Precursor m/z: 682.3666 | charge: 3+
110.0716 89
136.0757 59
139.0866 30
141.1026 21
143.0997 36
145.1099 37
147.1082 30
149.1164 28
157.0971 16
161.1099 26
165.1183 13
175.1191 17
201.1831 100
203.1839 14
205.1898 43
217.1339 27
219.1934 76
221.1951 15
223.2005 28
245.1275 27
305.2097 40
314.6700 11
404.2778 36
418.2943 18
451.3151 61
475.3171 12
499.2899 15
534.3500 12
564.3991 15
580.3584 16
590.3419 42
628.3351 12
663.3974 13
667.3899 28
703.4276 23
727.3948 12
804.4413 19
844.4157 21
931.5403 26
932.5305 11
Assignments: 451.3151 [y1] | 727.3948 [y3] | 499.2899 [b2] | 628.3351 [b3] | 314.6700 [b3++] | 534.3500 [y2-CH4SO] | 663.3974 [y3-CH4SO] | 844.4157 [b5-H2O] | 110.0716 [imm H] | 305.2097 [intact tag]
Best hit: (itraq8)-GHEFSIPFVEM(ox)K(itraq8)
Chance of being right: 0.50
Next best: (itraq8)-VADLLNYM(ox)HSK(itraq8)E isolated at M+1 0.25; something unlisted 0.25

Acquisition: The sample originates from Acanthochromis polyacanthus. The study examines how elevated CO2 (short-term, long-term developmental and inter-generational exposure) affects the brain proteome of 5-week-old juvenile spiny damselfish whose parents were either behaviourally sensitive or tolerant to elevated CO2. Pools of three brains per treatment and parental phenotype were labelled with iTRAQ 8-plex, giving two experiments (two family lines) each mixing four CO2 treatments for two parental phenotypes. Recorded for this sample: material: whole brain; time: juvenile, 5 weeks old; extract: protein, tryptic peptides, SCX fractionated; mixed channels: control and elevated CO2 (short-term, long-term, inter-generational) for sensitive and tolerant parental phenotypes. Protease used: trypsin. Instrument for these spectra: Q Exactive HF.